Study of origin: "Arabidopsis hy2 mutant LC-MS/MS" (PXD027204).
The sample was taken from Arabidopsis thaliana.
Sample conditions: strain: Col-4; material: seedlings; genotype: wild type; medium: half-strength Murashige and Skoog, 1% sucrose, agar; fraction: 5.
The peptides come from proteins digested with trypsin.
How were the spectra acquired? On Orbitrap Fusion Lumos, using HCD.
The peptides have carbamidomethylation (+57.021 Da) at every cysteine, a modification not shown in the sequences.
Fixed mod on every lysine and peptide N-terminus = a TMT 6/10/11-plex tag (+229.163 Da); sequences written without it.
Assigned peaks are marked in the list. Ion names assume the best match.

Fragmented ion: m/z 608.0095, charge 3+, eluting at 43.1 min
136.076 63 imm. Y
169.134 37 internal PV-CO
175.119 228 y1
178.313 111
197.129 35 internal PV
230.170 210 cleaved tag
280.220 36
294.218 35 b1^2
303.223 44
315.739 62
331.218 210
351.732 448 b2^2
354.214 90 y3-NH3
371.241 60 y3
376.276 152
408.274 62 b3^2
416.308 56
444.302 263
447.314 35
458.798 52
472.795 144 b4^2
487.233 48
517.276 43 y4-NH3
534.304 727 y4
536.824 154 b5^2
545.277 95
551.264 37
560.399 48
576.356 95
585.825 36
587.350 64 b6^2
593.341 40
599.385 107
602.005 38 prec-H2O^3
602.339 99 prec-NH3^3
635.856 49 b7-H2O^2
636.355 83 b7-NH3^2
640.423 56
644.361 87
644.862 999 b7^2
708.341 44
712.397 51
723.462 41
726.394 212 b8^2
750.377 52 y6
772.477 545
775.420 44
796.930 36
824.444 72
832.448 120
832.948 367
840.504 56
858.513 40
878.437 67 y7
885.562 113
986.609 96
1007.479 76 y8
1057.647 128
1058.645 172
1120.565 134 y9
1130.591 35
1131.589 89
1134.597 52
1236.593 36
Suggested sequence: KDLEQTDYPVR (very strong, 99%)
Modifications: only the fixed ones | Theoretical neutral mass: 1821.0038 Da | Precursor mass error: +1.6 ppm | Share of listed intensity explained: 53% | Cleavages seen: 9 of 10 | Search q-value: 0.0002 | Neutral mass: 1821.007 Da | Stretches of unproven order: P9-V10